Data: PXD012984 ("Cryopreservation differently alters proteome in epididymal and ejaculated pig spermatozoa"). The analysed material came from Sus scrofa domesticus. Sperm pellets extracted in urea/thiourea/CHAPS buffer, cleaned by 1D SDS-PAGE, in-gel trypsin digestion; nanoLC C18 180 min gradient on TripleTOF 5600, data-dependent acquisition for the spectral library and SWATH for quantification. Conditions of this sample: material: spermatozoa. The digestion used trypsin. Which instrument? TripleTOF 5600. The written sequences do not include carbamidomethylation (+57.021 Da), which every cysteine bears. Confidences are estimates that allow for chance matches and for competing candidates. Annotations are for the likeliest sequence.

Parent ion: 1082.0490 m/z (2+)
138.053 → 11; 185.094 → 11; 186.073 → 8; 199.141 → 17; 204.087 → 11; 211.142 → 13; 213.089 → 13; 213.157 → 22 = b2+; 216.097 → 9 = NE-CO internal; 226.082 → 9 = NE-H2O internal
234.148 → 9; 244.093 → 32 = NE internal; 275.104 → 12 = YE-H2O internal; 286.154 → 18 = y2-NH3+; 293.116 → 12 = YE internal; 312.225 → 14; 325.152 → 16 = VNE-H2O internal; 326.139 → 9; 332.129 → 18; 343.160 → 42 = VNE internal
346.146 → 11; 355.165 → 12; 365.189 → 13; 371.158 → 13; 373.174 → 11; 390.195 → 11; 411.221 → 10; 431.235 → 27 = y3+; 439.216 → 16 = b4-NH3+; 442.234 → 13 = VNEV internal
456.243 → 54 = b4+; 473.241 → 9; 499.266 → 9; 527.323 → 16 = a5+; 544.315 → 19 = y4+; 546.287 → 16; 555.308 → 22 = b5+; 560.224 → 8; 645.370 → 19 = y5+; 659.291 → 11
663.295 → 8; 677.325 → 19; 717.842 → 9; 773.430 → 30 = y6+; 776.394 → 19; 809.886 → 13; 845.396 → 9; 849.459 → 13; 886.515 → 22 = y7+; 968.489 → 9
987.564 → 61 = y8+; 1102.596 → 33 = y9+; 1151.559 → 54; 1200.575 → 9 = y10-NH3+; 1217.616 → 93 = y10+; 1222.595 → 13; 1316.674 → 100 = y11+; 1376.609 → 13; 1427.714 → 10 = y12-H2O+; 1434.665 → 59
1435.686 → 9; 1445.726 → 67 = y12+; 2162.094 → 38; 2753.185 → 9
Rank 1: LVNEVYEVDDTIQTLQQR
Certainty: very strong
Calculated monoisotopic mass: 2162.0855 Da
Precursor mass error: -1.0 ppm
Matched intensity: 58%
Order not shown by the fragments: L1-V2, N3-E4, Q16-R18